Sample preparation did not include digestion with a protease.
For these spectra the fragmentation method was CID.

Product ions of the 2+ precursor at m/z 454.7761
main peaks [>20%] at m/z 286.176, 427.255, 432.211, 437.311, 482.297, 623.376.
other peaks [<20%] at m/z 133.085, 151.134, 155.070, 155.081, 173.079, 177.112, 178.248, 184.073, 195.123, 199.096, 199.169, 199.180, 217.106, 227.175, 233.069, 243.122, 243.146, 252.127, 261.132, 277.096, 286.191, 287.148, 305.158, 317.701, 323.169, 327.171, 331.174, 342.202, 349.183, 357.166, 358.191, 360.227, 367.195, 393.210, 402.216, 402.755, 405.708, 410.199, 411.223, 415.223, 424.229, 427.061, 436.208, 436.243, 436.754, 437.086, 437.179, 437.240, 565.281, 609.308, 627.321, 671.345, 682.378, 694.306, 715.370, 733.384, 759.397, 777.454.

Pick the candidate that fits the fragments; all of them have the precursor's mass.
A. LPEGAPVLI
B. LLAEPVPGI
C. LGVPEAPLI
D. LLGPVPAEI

B - LLAEPVPGI.

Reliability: very high
Peak identities:
155.08	internal PG
199.18	a2
227.18	b2
286.18	y3
411.22	internal LAEP
427.26	b4
482.30	y5
623.38	b6
682.38	y7
777.45	b8